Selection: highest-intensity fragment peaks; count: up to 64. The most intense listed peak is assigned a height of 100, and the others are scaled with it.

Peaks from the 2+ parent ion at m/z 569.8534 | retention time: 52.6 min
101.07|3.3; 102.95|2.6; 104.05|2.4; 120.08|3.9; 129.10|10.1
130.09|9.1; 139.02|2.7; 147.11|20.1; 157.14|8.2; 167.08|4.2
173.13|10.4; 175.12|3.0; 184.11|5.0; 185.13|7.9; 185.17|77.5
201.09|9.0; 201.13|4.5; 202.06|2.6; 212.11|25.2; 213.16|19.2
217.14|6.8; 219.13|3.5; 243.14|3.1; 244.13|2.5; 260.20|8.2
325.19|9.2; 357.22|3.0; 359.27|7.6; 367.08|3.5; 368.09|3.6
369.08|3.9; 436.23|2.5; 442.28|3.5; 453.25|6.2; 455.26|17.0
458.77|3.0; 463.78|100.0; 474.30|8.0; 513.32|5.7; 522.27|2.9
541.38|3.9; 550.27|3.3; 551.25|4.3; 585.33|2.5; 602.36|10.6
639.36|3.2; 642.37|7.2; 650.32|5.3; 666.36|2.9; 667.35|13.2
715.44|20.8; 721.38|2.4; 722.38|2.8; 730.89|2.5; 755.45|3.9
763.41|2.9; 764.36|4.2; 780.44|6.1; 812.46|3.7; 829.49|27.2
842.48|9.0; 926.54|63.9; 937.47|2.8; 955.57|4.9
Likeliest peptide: VIPNLQDVIK
Conf.: 0.99
Modifications: none
Calculated mass: 1137.6758 Da
Error: +14.5 ppm
Cleavages seen: 8 of 9
Protein match: Lipid II isoglutaminyl synthase (glutamine-hydrolyzing) subunit MurT (murT, A0A5F0MXP9)
Neutral mass: 1137.692 Da
Residues whose order the peaks leave open: V1-I2
Assigned peaks:
101.07|3.3 imm. Q; 102.95|2.6 ?; 104.05|2.4 ?; 120.08|3.9 ?; 129.10|10.1 y1-18
130.09|9.1 y1-17; 139.02|2.7 ?; 147.11|20.1 y1; 157.14|8.2 ?; 167.08|4.2 ?
173.13|10.4 ?; 175.12|3.0 ?; 184.11|5.0 int PN-28; 185.13|7.9 ?; 185.17|77.5 a2
201.09|9.0 ?; 201.13|4.5 ?; 202.06|2.6 ?; 212.11|25.2 int PN; 213.16|19.2 b2
217.14|6.8 ?; 219.13|3.5 ?; 243.14|3.1 ?; 244.13|2.5 ?; 260.20|8.2 y2
325.19|9.2 int IPN; 357.22|3.0 ?; 359.27|7.6 y3; 367.08|3.5 ?; 368.09|3.6 ?
369.08|3.9 ?; 436.23|2.5 ?; 442.28|3.5 ?; 453.25|6.2 int PNLQ; 455.26|17.0 y8-17^2
458.77|3.0 ?; 463.78|100.0 y8^2; 474.30|8.0 y4; 513.32|5.7 ?; 522.27|2.9 ?
541.38|3.9 ?; 550.27|3.3 ?; 551.25|4.3 ?; 585.33|2.5 y5-17; 602.36|10.6 y5
639.36|3.2 ?; 642.37|7.2 ?; 650.32|5.3 ?; 666.36|2.9 ?; 667.35|13.2 int PNLQDV
715.44|20.8 y6; 721.38|2.4 ?; 722.38|2.8 ?; 730.89|2.5 ?; 755.45|3.9 ?
763.41|2.9 b7-17; 764.36|4.2 ?; 780.44|6.1 b7; 812.46|3.7 y7-17; 829.49|27.2 y7
842.48|9.0 ?; 926.54|63.9 y8; 937.47|2.8 ?; 955.57|4.9 ?
Likely co-fragmented peptide: AILSLEAPIGR (2+, m/z 570.35): y1 175.12, b2 185.13, y4 442.28, y5 513.32, y6 642.37, y7 755.45, y8 842.48, y9 955.57

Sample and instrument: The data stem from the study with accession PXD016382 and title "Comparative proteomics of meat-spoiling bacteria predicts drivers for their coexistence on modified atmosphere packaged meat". Proteolytic enzyme: trypsin. Instrument: Q Exactive HF-X (fragmentation by HCD).